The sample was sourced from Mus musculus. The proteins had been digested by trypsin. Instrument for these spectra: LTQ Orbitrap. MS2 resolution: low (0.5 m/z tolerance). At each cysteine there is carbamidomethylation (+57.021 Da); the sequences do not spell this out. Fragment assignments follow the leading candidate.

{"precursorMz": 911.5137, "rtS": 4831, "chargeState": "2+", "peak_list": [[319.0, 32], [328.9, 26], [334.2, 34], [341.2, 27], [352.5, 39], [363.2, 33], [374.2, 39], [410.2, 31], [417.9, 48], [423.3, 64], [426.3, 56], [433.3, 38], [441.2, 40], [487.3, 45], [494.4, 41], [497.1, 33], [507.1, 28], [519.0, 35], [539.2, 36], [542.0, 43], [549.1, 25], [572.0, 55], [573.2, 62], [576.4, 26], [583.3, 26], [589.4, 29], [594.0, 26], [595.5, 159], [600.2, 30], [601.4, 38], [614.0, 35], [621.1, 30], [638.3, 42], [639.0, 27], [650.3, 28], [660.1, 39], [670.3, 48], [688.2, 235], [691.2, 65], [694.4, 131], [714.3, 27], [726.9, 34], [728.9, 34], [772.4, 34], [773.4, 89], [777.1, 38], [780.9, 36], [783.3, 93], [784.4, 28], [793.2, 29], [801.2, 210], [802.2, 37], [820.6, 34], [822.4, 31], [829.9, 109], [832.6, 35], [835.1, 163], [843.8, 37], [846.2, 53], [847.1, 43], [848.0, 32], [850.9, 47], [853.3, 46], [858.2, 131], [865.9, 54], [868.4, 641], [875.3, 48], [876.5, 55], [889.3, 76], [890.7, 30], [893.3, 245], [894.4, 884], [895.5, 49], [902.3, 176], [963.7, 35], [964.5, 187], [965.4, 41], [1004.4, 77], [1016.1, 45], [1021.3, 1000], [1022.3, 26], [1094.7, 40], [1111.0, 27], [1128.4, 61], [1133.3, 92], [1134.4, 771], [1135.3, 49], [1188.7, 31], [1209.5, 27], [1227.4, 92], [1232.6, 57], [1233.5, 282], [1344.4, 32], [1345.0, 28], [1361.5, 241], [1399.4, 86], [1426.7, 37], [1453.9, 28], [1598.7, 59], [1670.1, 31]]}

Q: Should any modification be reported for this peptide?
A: Yes, it is modified: a heavy SILAC label on K18.

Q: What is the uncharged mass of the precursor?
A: 1821.013 Da; that is (m/z − 1.00728) times 2.

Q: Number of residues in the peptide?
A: Peptide length = 18 residues.

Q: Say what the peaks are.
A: 1021.3 y11; 1134.4 y12; 1233.5 y13; 1361.5 y14; 688.2 b6; 801.2 b7; 964.5 y10; 902.3 precursor-H2O++; 858.2 b8; 694.4 y7; 829.9 y17++; 783.3 b7-H2O; 1227.4 b12; 773.4 a7; 1399.4 b14; 1004.4 y11-NH3; 889.3 y9-H2O; 1128.4 b11; 1598.7 b16; 572.0 b5-NH3; 1135.3 y12 iso1; 965.4 y10 iso1; 660.1 a6; 802.2 b7 iso1; 793.2 y8; 784.4 b7-H2O iso1; 1209.5 b12-H2O; 1022.3 y11 iso1

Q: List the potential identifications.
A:
- YPSLQVIGGNVVTAAQAK(+6), 0.99